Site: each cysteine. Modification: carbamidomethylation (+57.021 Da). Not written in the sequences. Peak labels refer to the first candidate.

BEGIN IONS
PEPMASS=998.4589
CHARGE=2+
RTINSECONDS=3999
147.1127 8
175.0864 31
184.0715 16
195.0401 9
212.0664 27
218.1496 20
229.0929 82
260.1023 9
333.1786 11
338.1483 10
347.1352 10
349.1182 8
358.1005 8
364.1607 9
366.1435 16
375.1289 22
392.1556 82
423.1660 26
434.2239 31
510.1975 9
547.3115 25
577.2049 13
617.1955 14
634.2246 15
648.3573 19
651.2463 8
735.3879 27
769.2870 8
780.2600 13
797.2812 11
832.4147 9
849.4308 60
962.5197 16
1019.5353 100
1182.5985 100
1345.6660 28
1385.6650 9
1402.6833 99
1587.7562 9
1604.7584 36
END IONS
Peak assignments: y1 (147.1127), b2-NH3 (212.0664), y2 (218.1496), b2 (229.0929), internal-W[+15.9949]G (260.1023), y3 (333.1786), internal-YW[+15.9949]-CO (338.1483), a3 (364.1607), internal-YW[+15.9949] (366.1435), b3-NH3 (375.1289), b3 (392.1556), internal-YW[+15.9949]G (423.1660), y4 (434.2239), y5 (547.3115), b4-NH3 (577.2049), b5-NH3 (634.2246), y6 (648.3573), b5 (651.2463), y7 (735.3879), b6-NH3 (797.2812), y8 (849.4308), y9 (962.5197), y10 (1019.5353), y11 (1182.5985), y12 (1345.6660), y13-NH3 (1385.6650), y13 (1402.6833), y14 (1604.7584)
Assignment: NNYW[+15.9949]GYYGINSTLTDAK, 0.90
Mods: oxidation on W4; Error: +1.1 ppm; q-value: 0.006; Source protein: Outer membrane protein (PBR_0332, D8DXY3); Measured neutral mass: 1994.903 Da; Order not shown by the fragments: none

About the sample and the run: Organism(s): Segatella baroniae B14. Sample conditions: strain: B14; material: cells; medium: M2-B. The sample was digested using trypsin. The mass spectrometer used was Q Exactive HF, with HCD as the fragmentation method.